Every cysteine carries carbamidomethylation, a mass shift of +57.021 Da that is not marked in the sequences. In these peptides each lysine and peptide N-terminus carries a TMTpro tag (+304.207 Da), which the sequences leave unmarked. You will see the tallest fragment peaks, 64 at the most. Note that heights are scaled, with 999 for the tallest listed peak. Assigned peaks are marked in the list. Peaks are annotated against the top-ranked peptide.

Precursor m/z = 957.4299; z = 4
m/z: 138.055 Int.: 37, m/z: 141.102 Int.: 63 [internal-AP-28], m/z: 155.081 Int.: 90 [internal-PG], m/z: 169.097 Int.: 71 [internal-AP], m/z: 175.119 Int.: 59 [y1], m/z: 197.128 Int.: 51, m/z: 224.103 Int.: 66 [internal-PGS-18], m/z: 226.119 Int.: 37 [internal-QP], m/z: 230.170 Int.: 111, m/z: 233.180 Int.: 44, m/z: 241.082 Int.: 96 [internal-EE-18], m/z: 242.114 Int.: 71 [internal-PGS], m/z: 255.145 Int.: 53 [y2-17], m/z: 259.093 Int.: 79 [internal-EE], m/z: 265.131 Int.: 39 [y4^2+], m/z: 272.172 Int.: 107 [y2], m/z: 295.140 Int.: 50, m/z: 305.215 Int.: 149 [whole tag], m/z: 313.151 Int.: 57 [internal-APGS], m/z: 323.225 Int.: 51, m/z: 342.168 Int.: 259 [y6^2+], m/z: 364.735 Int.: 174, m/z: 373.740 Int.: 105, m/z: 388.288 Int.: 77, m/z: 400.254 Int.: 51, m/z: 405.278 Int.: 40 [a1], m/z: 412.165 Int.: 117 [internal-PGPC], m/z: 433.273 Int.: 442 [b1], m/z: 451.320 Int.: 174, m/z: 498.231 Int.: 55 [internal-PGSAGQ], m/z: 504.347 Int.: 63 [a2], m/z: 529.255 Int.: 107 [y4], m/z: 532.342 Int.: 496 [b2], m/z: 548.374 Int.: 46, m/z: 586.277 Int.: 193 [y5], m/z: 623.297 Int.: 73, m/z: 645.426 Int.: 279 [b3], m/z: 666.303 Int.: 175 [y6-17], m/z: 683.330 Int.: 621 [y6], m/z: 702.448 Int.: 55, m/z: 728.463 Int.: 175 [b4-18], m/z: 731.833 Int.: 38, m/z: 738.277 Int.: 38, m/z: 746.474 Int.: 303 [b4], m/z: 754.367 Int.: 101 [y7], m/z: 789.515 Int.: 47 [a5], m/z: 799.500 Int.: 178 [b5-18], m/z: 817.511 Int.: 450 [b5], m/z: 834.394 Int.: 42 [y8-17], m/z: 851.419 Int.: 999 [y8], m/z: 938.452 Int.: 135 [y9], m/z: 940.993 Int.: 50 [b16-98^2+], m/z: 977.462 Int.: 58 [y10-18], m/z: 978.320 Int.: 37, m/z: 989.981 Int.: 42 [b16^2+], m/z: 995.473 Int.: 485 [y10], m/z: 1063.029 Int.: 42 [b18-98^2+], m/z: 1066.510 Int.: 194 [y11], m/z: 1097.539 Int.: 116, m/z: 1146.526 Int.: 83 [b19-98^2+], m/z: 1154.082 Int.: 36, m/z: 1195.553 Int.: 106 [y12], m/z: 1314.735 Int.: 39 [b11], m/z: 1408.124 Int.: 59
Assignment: QVLTAPGSAGQPRS(ph)EDEDS(ph)LEEAGSPAPGPCPR - leaning, 70% or QVLTAPGS(ph)AGQPRSEDEDS(ph)LEEAGSPAPGPCPR - doubtful, 25%
Taxon: Homo sapiens

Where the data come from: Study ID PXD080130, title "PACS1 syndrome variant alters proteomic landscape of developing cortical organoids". Taxonomy: Homo sapiens. Proteins were digested with trypsin. The mass spectrometer used was Orbitrap Fusion Lumos, with HCD as the fragmentation method.